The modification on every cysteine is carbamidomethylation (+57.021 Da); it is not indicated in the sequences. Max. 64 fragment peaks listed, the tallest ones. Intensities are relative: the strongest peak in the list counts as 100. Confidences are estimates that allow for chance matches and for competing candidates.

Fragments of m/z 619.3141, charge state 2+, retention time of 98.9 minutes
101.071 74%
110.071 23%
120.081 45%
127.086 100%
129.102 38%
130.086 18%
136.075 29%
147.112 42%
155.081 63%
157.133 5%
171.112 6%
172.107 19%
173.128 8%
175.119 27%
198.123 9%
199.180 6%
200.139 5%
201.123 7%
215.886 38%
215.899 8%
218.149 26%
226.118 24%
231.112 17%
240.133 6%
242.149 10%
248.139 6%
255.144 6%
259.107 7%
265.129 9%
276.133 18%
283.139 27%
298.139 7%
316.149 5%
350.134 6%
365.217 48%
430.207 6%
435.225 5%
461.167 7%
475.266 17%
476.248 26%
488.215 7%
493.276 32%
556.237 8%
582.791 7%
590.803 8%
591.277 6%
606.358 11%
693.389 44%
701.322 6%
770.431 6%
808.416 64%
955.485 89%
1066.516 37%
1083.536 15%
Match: GPQFN[Deamidated]SIQFAK
Match confidence: 99%
Modifications: deamidation on N5 | Chemical formula: C57H84N14O17 | Calculated monoisotopic mass: 1236.6139 Da | Bond coverage: 10 of 10 | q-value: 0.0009 | Neutral mass: 1236.614 Da
Fragment matches:
101.071 74% <immonium Q>
110.071 23% <n/a>
120.081 45% <immonium F>
127.086 100% <a(2)>
129.102 38% <y(1)-H2O>
130.086 18% <y(1)-NH3>
136.075 29% <n/a>
147.112 42% <y(1)>
155.081 63% <b(2)>
157.133 5% <n/a>
171.112 6% <n/a>
172.107 19% <n/a>
173.128 8% <n/a>
175.119 27% <n/a>
198.123 9% <int(PQ-CO)>
199.180 6% <n/a>
200.139 5% <y(2)-H2O>
201.123 7% <y(2)-NH3>
215.886 38% <n/a>
215.899 8% <n/a>
218.149 26% <y(2)>
226.118 24% <int(PQ)>
231.112 17% <n/a>
240.133 6% <n/a>
242.149 10% <int(IQ)>
248.139 6% <int(QF-CO)>
255.144 6% <a(3)>
259.107 7% <n/a>
265.129 9% <b(3)-H2O>
276.133 18% <int(QF)>
283.139 27% <b(3)>
298.139 7% <int(N[Deamidated]SI-H2O)>
316.149 5% <int(N[Deamidated]SI)>
350.134 6% <int(FN[Deamidated]S)>
365.217 48% <y(3)>
430.207 6% <b(4)>
435.225 5% <n/a>
461.167 7% <n/a>
475.266 17% <y(4)-H2O>
476.248 26% <y(4)-NH3>
488.215 7% <int(PQFN[Deamidated])>
493.276 32% <y(4)>
556.237 8% <n/a>
582.791 7% <n/a>
590.803 8% <y(10)++>
591.277 6% <n/a>
606.358 11% <y(5)>
693.389 44% <y(6)>
701.322 6% <n/a>
770.431 6% <n/a>
808.416 64% <y(7)>
955.485 89% <y(8)>
1066.516 37% <y(9)-NH3>
1083.536 15% <y(9)>

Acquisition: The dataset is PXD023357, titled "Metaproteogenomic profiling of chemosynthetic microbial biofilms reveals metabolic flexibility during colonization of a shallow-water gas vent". Recorded for this sample: organism: microbial mat metagenome (Epsilon- and Gammaproteobacteria); material: filamentous microbial biofilm; setting: shallow-water marine gas vent, about 3 m depth; extract: total protein, Laemmli buffer and urea, in-gel trypsin digest; method: label-free nanoLC-MS/MS, C18, Q Exactive HF, data-dependent acquisition. Protein cleavage by trypsin.